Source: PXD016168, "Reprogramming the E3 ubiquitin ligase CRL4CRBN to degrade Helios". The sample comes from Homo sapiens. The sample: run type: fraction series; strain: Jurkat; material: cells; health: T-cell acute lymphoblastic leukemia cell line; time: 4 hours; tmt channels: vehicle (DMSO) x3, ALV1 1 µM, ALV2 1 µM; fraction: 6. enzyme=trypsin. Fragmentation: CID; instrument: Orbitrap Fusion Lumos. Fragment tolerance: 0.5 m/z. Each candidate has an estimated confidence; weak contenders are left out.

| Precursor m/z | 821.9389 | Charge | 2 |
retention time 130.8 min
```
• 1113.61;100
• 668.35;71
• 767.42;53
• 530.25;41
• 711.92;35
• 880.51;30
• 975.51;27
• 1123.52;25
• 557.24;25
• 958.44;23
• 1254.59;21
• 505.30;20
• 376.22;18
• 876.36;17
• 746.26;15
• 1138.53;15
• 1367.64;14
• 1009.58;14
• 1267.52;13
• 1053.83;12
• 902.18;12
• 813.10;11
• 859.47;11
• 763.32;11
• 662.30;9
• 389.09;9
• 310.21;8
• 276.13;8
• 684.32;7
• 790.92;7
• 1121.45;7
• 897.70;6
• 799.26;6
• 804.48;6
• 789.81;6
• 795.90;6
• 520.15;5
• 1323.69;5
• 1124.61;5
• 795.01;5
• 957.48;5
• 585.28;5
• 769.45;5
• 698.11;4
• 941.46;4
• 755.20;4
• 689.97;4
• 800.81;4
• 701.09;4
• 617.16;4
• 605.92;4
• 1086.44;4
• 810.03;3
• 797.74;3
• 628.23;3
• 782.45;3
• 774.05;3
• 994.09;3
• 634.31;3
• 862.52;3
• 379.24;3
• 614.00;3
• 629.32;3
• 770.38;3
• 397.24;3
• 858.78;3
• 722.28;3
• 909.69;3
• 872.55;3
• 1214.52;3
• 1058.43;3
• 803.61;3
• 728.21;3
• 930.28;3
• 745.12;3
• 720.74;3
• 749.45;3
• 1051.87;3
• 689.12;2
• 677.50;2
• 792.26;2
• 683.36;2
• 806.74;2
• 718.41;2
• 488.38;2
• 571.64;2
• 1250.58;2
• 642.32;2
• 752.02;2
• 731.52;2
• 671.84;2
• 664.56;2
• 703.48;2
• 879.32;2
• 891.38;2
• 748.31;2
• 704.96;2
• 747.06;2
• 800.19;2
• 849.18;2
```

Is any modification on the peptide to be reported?
Affirmative: a TMT 6/10/11-plex tag on K11.

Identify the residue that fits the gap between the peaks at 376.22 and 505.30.
The interval measures 129.08 and matches glutamate (E), residue mass 129.04.

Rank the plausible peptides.
FQIMNEIVYEK[+229.1629]
Certainty: confident, 99%
Other contenders: none close

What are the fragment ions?
ion	m/z
y1	376.22
y2	505.30
y3	668.35
y4	767.42
y5	880.51
y6	1009.58
y7	1123.52
y8	1254.59
y9	1367.64
b2	276.13
b3	389.09
b4	520.15
b5	634.31
b6	763.32
b7	876.36
b8	975.51
b9	1138.53
b10	1267.52
y4-H2O	749.45
y5-H2O	862.52
b5-NH3	617.16
b6-NH3	746.26
b7-NH3	859.47
b8-H2O	957.48
b8-NH3	958.44
b9-NH3	1121.45
b10-NH3	1250.58
precursor-H2O(2+)	813.10
y7+i	1124.61

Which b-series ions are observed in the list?
b2, b3, b4, b5, b6, b7, b8, b9 and b10.

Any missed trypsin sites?
Zero.

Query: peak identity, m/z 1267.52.
m/z 1267.52 is due to b10, that is, the first 10 residues (FQIMNEIVYE), charge 1+.